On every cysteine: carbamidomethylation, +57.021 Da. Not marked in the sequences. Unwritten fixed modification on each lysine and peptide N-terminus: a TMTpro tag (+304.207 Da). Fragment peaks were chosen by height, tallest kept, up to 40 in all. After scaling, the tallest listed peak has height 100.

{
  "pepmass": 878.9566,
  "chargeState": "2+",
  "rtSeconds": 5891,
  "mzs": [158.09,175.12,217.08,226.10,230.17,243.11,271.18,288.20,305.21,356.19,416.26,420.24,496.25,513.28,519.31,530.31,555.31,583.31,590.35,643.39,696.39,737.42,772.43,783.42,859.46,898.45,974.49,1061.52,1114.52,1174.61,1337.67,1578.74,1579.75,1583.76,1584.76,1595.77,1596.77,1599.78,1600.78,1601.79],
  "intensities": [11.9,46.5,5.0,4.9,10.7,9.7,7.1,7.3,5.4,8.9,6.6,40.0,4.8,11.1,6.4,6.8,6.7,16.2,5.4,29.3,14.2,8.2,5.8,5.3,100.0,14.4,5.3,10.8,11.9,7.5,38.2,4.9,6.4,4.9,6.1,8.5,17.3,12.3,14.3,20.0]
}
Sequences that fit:
  DYLSDSELNQLR, 0.99
Chemical formula: C69[13C]7H122N18[15N]2O27
Precursor mass error: +1.3 ppm
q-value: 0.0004
Organism: Rattus norvegicus
Order taken from the database: none
Fragment annotation:
859.46: y7
175.12: y1
420.24: b1
1337.67: y11
643.39: y5
583.31: b2
898.45: b5
696.39: b3
1114.52: b7
158.09: y1-NH3
513.28: y4-NH3
1061.52: y9
243.11: int. NQ
356.19: int. LNQ
1174.61: y10
288.20: y2
271.18: y2-NH3
530.31: y4
555.31: a2
416.26: y3
772.43: y6
305.21: cleaved tag
783.42: b4
974.49: y8
217.08: int. SE

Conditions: The sample is from Rattus norvegicus. Experimental condition: material: whole brain. The protease here was trypsin. Mass spectrometer: Orbitrap Fusion. Fragmentation method: HCD.